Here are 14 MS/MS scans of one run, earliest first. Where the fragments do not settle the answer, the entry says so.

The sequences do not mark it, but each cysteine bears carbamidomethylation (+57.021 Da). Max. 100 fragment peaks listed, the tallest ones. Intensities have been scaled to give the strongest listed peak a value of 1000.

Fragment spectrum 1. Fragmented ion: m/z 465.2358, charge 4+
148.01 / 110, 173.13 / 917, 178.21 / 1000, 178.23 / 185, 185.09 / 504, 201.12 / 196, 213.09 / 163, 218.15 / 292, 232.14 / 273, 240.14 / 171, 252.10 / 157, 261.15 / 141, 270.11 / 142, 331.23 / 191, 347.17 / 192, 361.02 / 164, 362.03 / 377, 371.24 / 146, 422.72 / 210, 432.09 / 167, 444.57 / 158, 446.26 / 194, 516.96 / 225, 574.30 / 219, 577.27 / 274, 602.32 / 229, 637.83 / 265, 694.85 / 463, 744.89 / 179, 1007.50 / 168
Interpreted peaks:
ion	m/z
y2	218.15
y3	331.23
y4	446.26
y9^2+	602.32
y11^2+	694.85
b2	213.09
b3	270.11
y2-17	201.12
b3-18	252.10
a2	185.09
Matches:
1. DPGTVANK(+114.04)KEEEDLAK	low
2. DPGTVANKK(+114.04)EEEDLAK	low
Localization is not certain.
Taxon: Homo sapiens

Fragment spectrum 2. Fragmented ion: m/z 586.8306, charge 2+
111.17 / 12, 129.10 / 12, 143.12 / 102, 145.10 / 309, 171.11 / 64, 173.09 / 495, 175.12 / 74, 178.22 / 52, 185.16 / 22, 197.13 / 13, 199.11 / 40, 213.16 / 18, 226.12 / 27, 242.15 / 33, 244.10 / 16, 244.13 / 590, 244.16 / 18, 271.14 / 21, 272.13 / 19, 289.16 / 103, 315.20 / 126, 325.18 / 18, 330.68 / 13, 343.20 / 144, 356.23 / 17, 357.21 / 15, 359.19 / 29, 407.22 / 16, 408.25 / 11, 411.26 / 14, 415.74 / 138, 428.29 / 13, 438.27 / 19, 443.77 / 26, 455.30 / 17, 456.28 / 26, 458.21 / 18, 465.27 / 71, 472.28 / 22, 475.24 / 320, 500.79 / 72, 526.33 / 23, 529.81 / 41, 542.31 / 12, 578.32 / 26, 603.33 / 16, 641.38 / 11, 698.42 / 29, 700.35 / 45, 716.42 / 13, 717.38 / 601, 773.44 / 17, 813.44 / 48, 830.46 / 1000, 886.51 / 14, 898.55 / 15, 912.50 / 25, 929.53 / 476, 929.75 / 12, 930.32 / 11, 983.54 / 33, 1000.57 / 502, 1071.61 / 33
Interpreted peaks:
ion	m/z
y1	175.12
y2	289.16
y3	475.24
y4	717.38
y4^2+	359.19
y5	830.46
y5^2+	415.74
y6	929.53
y6^2+	465.27
y7	1000.57
y7^2+	500.79
y8	1071.61
b2	173.09
b3	244.13
b4	343.20
b5	456.28
b6	698.42
y2-17	272.13
y3-17	458.21
y4-17	700.35
y5-17	813.44
y5-17^2+	407.22
y6-17	912.50
y7-17	983.54
b3-18	226.12
b4-18	325.18
b5-18	438.27
a2	145.10
a4	315.20
a5	428.29
parent-17^2+	578.32
internal AV-28	143.12
internal AV	171.11
internal VL-28	185.16
internal VL	213.16
internal AAV	242.15
internal LK(+114.04)	356.23
internal VLK(+114.04)	455.30
internal AVLK(+114.04)	526.33
internal LK(+114.04)W	542.31
Matches:
1. TAAVLK(+114.04)WNR	very high
PTMs: a diglycine remnant of ubiquitin on K6; Precursor error: +0.4 ppm; Taxon: Homo sapiens

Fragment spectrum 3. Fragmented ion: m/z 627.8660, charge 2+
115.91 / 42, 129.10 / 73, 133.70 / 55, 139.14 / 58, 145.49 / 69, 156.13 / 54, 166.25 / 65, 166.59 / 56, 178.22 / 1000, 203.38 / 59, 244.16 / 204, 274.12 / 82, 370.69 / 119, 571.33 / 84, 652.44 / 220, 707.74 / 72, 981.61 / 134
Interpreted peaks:
ion	m/z
y2	244.16
y6	652.44
y8	981.61
y9^2+	571.33
b2	274.12
y1-18	129.10
Matches:
1. ICSK(+114.04)PVVLPK	high
PTMs: a diglycine remnant of ubiquitin on K4; Precursor error: +0.7 ppm; Taxon: Homo sapiens

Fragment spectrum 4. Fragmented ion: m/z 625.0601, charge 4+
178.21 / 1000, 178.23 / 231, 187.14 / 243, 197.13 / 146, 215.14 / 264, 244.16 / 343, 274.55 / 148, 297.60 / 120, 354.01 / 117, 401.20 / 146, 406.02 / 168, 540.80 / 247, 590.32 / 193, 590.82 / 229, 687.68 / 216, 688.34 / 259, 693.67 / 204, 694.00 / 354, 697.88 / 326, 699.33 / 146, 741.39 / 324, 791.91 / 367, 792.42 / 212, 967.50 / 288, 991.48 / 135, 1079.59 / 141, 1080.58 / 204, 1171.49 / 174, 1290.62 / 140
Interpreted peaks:
ion	m/z
y2	244.16
y7	967.50
y8	1080.58
y8^2+	540.80
y9^2+	590.32
y11^2+	697.88
y12^2+	741.39
y13^2+	791.91
b2	215.14
b4	401.20
b8	699.33
y18-18^2+	991.48
b2-18	197.13
a2	187.14
y9^2+ isotope	590.82
Matches:
1. LTADPGGSSETSSQVLENHTK(+114.04)PK	high
PTMs: a diglycine remnant of ubiquitin on K21; Precursor error: +0.8 ppm; Taxon: Homo sapiens

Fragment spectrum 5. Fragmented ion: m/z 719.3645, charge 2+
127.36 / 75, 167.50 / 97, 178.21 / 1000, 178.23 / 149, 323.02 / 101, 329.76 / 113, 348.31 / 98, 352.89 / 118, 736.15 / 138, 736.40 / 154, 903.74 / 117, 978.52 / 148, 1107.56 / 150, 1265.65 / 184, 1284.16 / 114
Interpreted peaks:
ion	m/z
y5	736.40
y7	978.52
y8	1107.56
y10	1265.65
Matches:
1. TASAEEIK(+114.04)AFEK	moderate
2. TASAEEIKAFEK(+114.04)	very low
Localization is not certain.
Taxon: Homo sapiens

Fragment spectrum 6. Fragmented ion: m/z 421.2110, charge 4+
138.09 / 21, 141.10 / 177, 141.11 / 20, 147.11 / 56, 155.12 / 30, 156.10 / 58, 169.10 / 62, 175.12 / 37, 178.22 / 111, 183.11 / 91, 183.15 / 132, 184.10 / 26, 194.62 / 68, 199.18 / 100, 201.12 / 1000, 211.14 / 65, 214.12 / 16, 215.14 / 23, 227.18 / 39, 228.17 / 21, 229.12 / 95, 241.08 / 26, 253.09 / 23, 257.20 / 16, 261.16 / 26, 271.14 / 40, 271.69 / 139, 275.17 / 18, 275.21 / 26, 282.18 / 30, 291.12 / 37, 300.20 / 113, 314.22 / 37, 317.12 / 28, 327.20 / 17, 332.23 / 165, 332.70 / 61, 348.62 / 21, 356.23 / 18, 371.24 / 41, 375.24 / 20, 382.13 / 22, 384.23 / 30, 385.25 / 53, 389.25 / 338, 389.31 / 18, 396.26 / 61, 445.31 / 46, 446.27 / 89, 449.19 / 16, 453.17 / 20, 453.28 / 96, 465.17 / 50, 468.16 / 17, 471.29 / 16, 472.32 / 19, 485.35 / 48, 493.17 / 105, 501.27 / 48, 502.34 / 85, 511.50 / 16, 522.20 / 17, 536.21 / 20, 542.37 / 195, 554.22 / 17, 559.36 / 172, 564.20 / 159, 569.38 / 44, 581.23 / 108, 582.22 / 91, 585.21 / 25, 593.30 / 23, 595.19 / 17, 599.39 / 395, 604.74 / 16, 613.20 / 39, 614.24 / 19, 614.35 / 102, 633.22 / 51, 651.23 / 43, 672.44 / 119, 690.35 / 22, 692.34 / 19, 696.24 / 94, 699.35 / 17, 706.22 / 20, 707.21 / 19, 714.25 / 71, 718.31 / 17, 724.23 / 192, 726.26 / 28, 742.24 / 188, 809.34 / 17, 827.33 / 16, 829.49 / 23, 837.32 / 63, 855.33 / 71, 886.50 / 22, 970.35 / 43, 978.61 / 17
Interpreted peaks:
ion	m/z
y1	147.11
y2	389.25
y3	502.34
y4	599.39
y4^2+	300.20
b2	229.12
b8	970.35
y2-18	371.24
a2	201.12
internal EDH	382.13
internal EDHA	453.17
internal PIK(+114.04)	453.28
Matches:
1. DLEEDHACIPIK(+114.04)K	high
2. DLEEDHACIPIKK(+114.04)	very low
Localization is not certain.
PTMs: a diglycine remnant of ubiquitin on K12; Precursor error: +0.5 ppm; Taxon: Homo sapiens
Probable second peptide in the scan: APIIAVTR, charge 2, m/z 420.77; its peaks: b2 169.10, y1 175.12, b3 282.18, y3 375.24, y4 446.27, y5 559.36, y6 672.44

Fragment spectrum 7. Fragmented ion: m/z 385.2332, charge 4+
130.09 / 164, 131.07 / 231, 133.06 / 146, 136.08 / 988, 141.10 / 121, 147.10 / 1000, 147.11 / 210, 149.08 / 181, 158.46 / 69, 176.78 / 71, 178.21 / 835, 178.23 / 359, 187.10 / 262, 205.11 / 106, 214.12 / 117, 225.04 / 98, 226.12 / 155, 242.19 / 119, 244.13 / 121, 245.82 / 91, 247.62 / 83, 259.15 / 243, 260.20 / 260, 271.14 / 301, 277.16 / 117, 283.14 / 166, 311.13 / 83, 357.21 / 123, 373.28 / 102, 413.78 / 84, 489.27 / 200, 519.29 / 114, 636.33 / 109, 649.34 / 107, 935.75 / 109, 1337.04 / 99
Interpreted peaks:
ion	m/z
y1	147.11
y2	260.20
y3	373.28
b3	519.29
y1-17	130.09
y2-18	242.19
imm. Y	136.08
Matches:
1. K(+114.04)IYKIGQGYLIK	moderate
2. KIYK(+114.04)IGQGYLIK	very low
Localization is not certain.
Taxon: Homo sapiens

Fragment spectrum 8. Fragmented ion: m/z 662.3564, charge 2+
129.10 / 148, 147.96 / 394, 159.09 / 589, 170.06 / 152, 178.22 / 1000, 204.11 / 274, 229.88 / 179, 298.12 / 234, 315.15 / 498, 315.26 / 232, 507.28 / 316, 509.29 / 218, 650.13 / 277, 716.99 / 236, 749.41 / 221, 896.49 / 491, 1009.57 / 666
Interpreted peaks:
ion	m/z
y5	507.28
y6	749.41
y7	896.49
y8	1009.57
b2	315.15
y1-18	129.10
b2-17	298.12
imm. W	159.09
Matches:
1. WQIFK(+114.04)TSATK	high
PTMs: a diglycine remnant of ubiquitin on K5; Precursor error: -0.0 ppm; Taxon: Homo sapiens

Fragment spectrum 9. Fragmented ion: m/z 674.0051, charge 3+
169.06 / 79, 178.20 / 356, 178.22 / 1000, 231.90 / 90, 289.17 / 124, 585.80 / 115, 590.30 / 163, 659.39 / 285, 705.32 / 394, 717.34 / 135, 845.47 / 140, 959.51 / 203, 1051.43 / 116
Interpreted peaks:
ion	m/z
y2	289.17
y5	590.30
y6	705.32
b5	659.39
b6	845.47
b7	959.51
Matches:
1. RLEFLWNNK(+114.04)DTAENR	high
PTMs: a diglycine remnant of ubiquitin on K9; Precursor error: +0.6 ppm; Taxon: Homo sapiens

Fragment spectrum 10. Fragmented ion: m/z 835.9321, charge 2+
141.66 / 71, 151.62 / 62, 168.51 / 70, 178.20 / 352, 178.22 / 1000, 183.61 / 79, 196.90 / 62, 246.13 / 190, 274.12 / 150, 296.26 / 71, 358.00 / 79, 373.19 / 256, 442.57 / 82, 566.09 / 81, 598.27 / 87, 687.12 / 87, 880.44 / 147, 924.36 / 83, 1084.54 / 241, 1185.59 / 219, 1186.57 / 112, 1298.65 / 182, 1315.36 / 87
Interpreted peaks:
ion	m/z
y7	880.44
y9	1084.54
y10	1185.59
y11	1298.65
b2	274.12
b3	373.19
a2	246.13
Matches:
1. CLVLTGFGGYDK(+114.04)VK	high
2. CLVLTGFGGYDKVK(+114.04)	very low
Localization is not certain.
PTMs: a diglycine remnant of ubiquitin on K12; Precursor error: -0.1 ppm; Taxon: Homo sapiens

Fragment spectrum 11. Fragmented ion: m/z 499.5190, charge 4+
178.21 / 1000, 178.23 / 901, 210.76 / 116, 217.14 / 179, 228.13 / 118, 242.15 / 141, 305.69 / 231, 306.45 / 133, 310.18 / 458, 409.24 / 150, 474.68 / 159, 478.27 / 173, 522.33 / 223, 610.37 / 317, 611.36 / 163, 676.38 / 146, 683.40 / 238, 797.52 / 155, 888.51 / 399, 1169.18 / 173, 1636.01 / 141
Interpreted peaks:
ion	m/z
y2	310.18
y3	409.24
y4	522.33
b2	228.13
Matches:
1. VQFHLK(+114.04)NFDMVIVYK	high
PTMs: a diglycine remnant of ubiquitin on K6; Precursor error: +1.1 ppm; Taxon: Homo sapiens

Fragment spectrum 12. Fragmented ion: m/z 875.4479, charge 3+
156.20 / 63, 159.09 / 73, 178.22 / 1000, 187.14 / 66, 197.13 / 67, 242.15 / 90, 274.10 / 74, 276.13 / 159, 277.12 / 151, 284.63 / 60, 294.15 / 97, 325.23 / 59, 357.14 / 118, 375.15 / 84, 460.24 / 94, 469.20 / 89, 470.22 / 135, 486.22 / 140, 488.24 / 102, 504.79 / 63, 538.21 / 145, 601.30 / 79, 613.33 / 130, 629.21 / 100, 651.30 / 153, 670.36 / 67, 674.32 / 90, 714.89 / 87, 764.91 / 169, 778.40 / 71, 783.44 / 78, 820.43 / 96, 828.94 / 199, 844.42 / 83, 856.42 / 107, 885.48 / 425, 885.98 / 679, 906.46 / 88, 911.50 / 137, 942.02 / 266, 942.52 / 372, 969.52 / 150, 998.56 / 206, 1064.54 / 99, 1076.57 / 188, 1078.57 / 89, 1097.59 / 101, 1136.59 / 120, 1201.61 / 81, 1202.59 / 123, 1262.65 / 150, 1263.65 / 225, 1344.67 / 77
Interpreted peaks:
ion	m/z
y9	1064.54
y10^2+	601.30
y13^2+	764.91
y14^2+	828.94
y15^2+	885.48
y16^2+	942.02
y17^2+	998.56
y18^2+	1078.57
b4	469.20
b5	629.21
y14-17^2+	820.43
a2	197.13
y15^2+ isotope	885.98
y16^2+ isotope	942.52
Matches:
1. (-17.03)-QLEDCLILQTLLHSKGNTQTSK(+114.04)	high
PTMs: cyclisation to pyroglutamate on the N-terminus and a diglycine remnant of ubiquitin on K22; Precursor error: -2.2 ppm; Taxon: Homo sapiens

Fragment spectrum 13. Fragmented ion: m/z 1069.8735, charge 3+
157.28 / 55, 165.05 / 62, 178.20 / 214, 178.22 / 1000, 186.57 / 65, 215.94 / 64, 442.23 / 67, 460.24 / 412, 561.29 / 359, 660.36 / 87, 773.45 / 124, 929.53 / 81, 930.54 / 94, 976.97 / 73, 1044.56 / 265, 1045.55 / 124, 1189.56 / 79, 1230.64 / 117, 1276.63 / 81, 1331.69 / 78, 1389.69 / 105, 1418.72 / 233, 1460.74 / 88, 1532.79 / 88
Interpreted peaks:
ion	m/z
y4	460.24
y5	561.29
y6	660.36
y7	773.45
y9	929.53
y10	1044.56
y11	1230.64
y12	1331.69
y13	1418.72
b11	1276.63
b12	1389.69
b13	1460.74
y4-18	442.23
y9 isotope	930.54
Matches:
1. K(+114.04)ILGQEGDASYLASEISTWDGVIVTPSEK	high
PTMs: a diglycine remnant of ubiquitin on K1; Precursor error: +0.1 ppm; Taxon: Homo sapiens

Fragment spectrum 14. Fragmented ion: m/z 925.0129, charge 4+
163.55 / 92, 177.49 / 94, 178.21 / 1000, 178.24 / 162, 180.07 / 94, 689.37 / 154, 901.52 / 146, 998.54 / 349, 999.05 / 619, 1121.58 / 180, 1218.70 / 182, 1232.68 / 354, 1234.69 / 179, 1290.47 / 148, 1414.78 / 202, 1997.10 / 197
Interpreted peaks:
ion	m/z
y5	689.37
y7	901.52
y12	1414.78
y17^2+	998.54
b12	1121.58
b13	1234.69
y17^2+ isotope	999.05
Matches:
1. GSGLLGSQPQPVIPASVIPEELISQAQVVLQGK(+114.04)SR	low

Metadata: The sample material stems from Homo sapiens. Digestion of the proteins employed trypsin. Mass spectrometer: Orbitrap Fusion Lumos. Fragmentation method: HCD.